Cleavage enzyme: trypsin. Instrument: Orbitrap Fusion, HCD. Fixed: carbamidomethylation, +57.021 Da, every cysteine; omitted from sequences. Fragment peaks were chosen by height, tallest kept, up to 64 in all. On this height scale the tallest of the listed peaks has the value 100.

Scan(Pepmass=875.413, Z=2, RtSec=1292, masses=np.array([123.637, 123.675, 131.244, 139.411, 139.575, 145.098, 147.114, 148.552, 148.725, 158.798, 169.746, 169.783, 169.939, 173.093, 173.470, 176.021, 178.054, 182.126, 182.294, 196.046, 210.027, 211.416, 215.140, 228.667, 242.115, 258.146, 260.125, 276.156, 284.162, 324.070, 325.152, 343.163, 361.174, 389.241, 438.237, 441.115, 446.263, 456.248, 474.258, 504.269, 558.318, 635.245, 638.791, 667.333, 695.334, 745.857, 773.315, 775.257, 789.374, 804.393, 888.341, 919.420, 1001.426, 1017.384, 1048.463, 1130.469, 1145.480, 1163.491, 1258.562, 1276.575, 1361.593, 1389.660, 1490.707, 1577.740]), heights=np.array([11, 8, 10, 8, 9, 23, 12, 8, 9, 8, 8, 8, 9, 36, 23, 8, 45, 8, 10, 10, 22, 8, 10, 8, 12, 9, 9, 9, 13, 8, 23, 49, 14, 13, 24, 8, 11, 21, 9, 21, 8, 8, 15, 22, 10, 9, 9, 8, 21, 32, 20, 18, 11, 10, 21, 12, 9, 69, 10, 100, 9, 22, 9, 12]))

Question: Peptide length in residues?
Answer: It contains 15 residues.

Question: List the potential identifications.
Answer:
- TASTILDEDHYDLEK [0.99]

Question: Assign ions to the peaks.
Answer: 145.098 [a2] | 147.114 [y1] | 173.093 [b2] | 215.140 [internal TI] | 242.115 [b3-H2O] | 258.146 [y2-H2O] | 260.125 [b3] | 276.156 [y2] | 343.163 [b4-H2O] | 361.174 [b4] | 389.241 [y3] | 446.263 [a5] | 456.248 [b5-H2O] | 474.258 [b5] | 504.269 [y4] | 638.791 [y10(2+)] | 667.333 [y5] | 695.334 [y11(2+)] | 745.857 [y12(2+)] | 789.374 [y13(2+)] | 804.393 [y6] | 919.420 [y7] | 1048.463 [y8] | 1145.480 [y9-H2O] | 1163.491 [y9] | 1258.562 [y10-H2O] | 1276.575 [y10] | 1361.593 [b12] | 1389.660 [y11] | 1490.707 [y12] | 1577.740 [y13]